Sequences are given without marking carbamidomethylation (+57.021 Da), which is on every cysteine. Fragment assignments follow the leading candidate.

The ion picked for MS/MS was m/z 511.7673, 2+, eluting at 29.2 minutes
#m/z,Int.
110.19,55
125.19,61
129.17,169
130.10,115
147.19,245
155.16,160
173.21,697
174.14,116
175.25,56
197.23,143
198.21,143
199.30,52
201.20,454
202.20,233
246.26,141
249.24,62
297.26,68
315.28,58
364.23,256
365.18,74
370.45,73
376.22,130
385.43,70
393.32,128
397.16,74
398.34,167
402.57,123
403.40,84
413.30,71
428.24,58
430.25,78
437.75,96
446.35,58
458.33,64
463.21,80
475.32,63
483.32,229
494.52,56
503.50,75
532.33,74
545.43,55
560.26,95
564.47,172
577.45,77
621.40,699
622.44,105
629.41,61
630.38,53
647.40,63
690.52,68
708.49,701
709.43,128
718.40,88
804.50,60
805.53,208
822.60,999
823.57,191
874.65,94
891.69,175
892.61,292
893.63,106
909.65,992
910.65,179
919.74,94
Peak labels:
147.19  y1
246.26  y2
393.32  y3
564.47  y5
621.40  y6
708.49  y7
822.60  y8
909.65  y9
201.20  b2
315.28  b3
630.38  b7
129.17  y1-H2O
376.22  y3-NH3
690.52  y7-H2O
804.50  y8-H2O
297.26  b3-H2O
173.21  a2
622.44  y6 13C
709.43  y7 13C
823.57  y8 13C
910.65  y9 13C
Possible identities:
1) LSNSGGNFVK (secure)
Elemental formula: C44H71N13O15
Calculated mass: 1021.5193 Da
Error: +0.8 ppm
Share of listed intensity explained: 59%
Backbone bonds with an ion: 8 of 9
Taxon: Deinococcus radiodurans
Neutral mass: 1021.520 Da
Residues the ladder does not order: G6-N7

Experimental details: The proteins underwent trypsin digestion. Fragmentation type: HCD. Fragment tolerance: 0.5 m/z.